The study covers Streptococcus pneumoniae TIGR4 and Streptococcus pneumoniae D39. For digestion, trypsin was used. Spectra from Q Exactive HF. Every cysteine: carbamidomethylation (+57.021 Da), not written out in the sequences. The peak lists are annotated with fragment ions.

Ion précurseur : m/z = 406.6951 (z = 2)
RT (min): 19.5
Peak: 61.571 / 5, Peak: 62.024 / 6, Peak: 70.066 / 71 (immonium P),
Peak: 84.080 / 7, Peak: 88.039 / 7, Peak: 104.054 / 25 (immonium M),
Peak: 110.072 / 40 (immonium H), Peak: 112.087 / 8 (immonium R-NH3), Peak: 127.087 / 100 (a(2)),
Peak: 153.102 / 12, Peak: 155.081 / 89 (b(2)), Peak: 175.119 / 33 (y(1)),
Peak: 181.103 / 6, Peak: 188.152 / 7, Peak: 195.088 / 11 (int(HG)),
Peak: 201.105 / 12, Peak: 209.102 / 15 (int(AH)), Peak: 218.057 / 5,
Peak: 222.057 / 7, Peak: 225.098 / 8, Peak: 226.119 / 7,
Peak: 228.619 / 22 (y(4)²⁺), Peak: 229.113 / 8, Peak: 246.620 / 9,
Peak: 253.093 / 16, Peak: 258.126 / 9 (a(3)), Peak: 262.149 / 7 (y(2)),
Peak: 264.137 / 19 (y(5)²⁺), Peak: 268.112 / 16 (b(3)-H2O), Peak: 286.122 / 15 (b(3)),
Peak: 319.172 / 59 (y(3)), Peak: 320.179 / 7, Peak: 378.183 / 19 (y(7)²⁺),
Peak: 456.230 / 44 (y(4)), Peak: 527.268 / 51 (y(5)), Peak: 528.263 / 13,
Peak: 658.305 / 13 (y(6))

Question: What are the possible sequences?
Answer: GPMAHGSR (very high)

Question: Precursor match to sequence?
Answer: Calculated m/z: 406.6952; error: -0.3 ppm.

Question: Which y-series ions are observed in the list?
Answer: y1, y2, y3, y4, y5, y6 and y7.